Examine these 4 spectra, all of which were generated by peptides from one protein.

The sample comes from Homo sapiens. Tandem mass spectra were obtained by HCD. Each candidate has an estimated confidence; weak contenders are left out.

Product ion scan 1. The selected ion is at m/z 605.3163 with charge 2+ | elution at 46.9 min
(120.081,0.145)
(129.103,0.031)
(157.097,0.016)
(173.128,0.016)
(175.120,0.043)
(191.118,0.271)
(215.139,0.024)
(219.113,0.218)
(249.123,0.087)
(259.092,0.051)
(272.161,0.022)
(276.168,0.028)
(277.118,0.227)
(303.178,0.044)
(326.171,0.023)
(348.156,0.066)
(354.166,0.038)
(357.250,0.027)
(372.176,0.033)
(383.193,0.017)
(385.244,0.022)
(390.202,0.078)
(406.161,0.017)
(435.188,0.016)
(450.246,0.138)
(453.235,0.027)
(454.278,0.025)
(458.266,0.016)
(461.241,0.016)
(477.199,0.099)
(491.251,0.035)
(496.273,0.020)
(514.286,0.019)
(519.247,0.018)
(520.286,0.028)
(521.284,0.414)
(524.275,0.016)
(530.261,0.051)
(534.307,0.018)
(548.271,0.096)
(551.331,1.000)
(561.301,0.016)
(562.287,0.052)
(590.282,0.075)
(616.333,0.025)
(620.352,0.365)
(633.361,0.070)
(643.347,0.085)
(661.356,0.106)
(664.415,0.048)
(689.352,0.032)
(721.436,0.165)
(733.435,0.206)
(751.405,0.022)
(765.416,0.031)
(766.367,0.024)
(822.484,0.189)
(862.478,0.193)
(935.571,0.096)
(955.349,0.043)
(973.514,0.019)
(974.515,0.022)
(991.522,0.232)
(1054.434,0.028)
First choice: AFEELVAFQR (confidence 99%)
Annotation: 120.08 imm. F; 175.12 y1; 191.12 a2; 219.11 b2; 249.12 internal FE-CO; 259.09 internal EE; 277.12 internal FE; 303.18 y2; 348.16 b3; 354.17 internal EEL-H2O; 372.18 internal EEL; 406.16 internal FEE; 450.25 y3; 477.20 b4; 519.25 internal FEEL; 521.28 y4; 562.29 a5; 590.28 b5; 620.35 y5; 661.36 a6; 689.35 b6; 733.44 y6; 862.48 y7; 973.51 y8-H2O; 974.52 y8-H2O iso1; 991.52 y8

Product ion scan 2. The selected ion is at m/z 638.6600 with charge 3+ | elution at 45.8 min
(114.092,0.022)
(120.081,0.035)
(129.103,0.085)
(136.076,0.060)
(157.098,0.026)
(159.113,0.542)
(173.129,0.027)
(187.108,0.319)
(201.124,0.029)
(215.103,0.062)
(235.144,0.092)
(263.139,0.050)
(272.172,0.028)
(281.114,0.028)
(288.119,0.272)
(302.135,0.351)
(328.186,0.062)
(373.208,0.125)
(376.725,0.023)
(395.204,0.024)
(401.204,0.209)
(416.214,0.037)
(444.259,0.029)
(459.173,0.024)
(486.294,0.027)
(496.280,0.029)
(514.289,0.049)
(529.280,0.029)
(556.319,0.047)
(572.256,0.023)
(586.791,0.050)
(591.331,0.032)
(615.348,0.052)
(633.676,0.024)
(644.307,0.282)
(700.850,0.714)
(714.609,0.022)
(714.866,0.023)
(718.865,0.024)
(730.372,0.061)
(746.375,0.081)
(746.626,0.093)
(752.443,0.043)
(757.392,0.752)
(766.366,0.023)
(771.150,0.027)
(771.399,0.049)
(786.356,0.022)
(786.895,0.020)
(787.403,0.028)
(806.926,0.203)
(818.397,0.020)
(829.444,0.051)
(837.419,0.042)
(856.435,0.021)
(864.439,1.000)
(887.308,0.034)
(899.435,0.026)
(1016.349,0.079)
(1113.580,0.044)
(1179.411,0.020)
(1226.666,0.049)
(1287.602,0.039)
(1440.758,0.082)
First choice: SVDVILDDDLVDKAKPGD (confidence 99%)
Annotation: 159.11 a2; 187.11 b2; 215.10 internal VD; 288.12 y3; 302.14 b3; 328.19 internal DVI; 373.21 a4; 401.20 b4; 416.21 y4; 459.17 internal LDDD; 486.29 a5; 496.28 b5-H2O; 514.29 b5; 529.28 y10^2+; 586.79 y11^2+; 615.35 y6; 644.31 y12^2+; 700.85 y13^2+; 730.37 y7; 757.39 y14^2+; 806.93 y15^2+; 829.44 y8; 864.44 y16^2+; 1287.60 y12

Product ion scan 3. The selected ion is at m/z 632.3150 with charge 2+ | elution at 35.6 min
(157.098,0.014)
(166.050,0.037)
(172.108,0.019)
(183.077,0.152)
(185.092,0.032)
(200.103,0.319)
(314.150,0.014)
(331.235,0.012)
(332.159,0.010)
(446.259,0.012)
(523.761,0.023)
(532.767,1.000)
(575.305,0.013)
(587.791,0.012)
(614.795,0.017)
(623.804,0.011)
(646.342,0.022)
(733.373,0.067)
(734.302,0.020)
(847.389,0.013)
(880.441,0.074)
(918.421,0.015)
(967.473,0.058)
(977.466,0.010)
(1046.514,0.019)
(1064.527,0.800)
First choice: AQPSFSAEDIAK (confidence 99%)
Annotation: 157.10 internal PS-CO; 172.11 a2; 183.08 b2-NH3; 185.09 internal PS; 200.10 b2; 314.15 internal PSF-H2O; 331.24 y3; 332.16 internal PSF; 446.26 y4; 523.76 y10-H2O^2+; 532.77 y10^2+; 575.31 y5; 587.79 y11-H2O^2+; 623.80 p-NH3^2+; 646.34 y6; 733.37 y7; 880.44 y8; 967.47 y9; 1046.51 y10-H2O; 1064.53 y10

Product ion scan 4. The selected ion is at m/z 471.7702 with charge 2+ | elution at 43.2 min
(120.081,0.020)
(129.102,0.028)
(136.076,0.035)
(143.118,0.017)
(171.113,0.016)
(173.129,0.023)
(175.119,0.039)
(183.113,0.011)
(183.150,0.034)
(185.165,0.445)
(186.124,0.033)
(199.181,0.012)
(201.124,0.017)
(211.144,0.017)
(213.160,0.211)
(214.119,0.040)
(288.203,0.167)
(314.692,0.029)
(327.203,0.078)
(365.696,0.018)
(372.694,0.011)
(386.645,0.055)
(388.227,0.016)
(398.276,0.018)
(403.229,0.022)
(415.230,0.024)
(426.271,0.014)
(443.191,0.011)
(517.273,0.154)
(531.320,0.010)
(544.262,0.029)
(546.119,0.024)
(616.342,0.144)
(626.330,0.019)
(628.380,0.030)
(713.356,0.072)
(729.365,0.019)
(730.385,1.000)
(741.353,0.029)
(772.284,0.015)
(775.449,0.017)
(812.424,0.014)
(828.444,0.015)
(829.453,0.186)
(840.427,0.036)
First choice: IVNVNDLR (confidence 99%)
Annotation: 175.12 y1; 185.17 a2; 186.12 internal VN-CO; 213.16 b2; 214.12 internal VN; 288.20 y2; 327.20 b3; 365.70 y6^2+; 398.28 a4; 403.23 y3; 415.23 y7^2+; 426.27 b4; 443.19 internal NVND; 517.27 y4; 616.34 y5; 713.36 y6-NH3; 730.39 y6; 812.42 y7-NH3; 829.45 y7

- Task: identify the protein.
  DNA replication licensing factor MCM3 (MCM3, P25205).

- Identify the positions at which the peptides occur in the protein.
  IVNVNDLR (48-55), AFEELVAFQR (69-78), SVDVILDDDLVDKAKPGD (216-233), AQPSFSAEDIAK (272-283).

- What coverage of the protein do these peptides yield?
  The protein has 808 residues and they cover 48 of them (6%).